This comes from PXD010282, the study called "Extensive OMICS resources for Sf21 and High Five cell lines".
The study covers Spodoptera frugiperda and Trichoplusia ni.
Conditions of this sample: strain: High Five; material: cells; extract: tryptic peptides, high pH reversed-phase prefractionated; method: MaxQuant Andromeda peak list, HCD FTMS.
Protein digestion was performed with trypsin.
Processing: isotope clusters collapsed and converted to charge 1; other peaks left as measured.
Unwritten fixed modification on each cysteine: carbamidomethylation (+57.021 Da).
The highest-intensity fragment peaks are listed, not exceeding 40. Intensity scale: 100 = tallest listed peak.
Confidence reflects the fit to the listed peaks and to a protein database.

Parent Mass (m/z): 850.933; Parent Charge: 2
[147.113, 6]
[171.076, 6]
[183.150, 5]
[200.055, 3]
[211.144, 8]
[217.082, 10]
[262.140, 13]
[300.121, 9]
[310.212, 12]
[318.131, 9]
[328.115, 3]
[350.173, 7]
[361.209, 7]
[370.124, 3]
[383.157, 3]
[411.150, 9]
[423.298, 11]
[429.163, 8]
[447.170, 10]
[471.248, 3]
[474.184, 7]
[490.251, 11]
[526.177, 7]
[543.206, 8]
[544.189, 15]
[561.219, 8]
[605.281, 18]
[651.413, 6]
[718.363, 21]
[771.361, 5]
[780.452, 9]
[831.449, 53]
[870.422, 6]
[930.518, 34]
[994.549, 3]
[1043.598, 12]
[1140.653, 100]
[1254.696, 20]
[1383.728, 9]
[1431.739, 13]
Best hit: TN[Deamidated]TENPLVLIDEVDK
P(correct): 95%
Mods: deamidation on N2; Chemical formula: C73H121N17O29; Share of listed intensity explained: 86%; Taxon: Trichoplusia ni; Observed mass: 1699.851 Da; Order taken from the database: T1-N2
What each peak is: [(147.113, "y1"), (262.140, "y2"), (361.209, "y3"), (490.251, "y4"), (605.281, "y5"), (718.363, "y6"), (831.449, "y7"), (930.518, "y8"), (1043.598, "y9"), (1140.653, "y10"), (1254.696, "y11"), (1383.728, "y12"), (217.082, "b2"), (318.131, "b3"), (447.170, "b4"), (561.219, "b5"), (771.361, "b7"), (870.422, "b8"), (200.055, "b2-17"), (300.121, "b3-18"), (429.163, "b4-18"), (543.206, "b5-18"), (544.189, "b5-17"), (183.150, "internal-PL-28"), (211.144, "internal-PL"), (310.212, "internal-PLV"), (423.298, "internal-PLVL"), (471.248, "internal-LIDE"), (651.413, "internal-PLVLID")]